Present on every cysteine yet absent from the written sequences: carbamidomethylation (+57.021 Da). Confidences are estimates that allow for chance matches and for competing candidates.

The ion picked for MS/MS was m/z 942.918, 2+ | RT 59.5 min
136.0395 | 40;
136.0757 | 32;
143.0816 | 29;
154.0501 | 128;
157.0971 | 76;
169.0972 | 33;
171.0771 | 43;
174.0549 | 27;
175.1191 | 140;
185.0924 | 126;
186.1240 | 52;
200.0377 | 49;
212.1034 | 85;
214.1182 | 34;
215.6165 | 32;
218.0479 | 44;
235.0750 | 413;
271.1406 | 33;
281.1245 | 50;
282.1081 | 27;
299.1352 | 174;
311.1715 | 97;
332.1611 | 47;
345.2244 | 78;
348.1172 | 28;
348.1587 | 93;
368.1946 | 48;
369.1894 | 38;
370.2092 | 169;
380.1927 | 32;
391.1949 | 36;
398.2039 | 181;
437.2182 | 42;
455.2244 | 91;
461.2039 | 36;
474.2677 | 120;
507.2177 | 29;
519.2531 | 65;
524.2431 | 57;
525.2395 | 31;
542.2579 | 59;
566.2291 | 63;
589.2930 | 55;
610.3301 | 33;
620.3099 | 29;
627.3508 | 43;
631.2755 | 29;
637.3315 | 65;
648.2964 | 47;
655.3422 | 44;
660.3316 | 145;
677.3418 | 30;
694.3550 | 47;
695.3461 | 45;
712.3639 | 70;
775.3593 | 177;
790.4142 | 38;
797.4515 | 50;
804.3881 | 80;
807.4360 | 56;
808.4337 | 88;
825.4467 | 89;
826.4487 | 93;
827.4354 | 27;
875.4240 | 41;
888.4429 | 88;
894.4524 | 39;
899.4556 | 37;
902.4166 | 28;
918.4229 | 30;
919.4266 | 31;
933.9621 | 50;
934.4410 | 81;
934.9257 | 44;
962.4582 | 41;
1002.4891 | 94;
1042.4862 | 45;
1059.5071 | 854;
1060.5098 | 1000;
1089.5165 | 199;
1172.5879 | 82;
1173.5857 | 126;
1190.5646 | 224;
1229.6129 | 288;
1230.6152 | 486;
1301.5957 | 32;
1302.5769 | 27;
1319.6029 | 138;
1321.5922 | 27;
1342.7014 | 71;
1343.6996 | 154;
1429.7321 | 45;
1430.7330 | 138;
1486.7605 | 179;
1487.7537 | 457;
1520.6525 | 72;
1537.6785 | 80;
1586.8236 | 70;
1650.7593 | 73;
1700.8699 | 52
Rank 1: SM(ox)IW(diox)ETSNLDADEGIR (probable, 90%)
Modified residues: oxidation on M2 and dioxidation on W4
Calculated monoisotopic mass: 1883.8207 Da
Intensity explained: 24%
Bond coverage: 13 of 15
Protein: Citrate synthase (Esi_0292_0040, D8LKC6)
Stretches of unproven order: S1-M2, G14-I15
Annotated peaks:
235.08  b2
1190.56  y11
1089.52  y10
775.36  y7
660.33  y6
175.12  y1
1319.60  y12
474.27  y4
1002.49  y9
348.16  b3
888.44  y8
1537.68  y13
345.22  y3
1650.76  y14
1520.65  y13-NH3
566.23  b4
589.29  y5
171.08  b2-CH4SO
461.20  internal-IW(diox)E
1301.60  y12-H2O
631.28  b5-CH4SO
1302.58  y12-NH3

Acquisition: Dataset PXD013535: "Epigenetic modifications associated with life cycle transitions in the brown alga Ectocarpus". This sample is of Ectocarpus siliculosus origin. Recorded for this sample: strain: Ec32; material: histones from isolated nuclei; extract: acid-extracted histones, SDS-PAGE gel band, protease digest. The proteins had been digested by trypsin. Instrument: Q Exactive HF-X; fragmentation: HCD.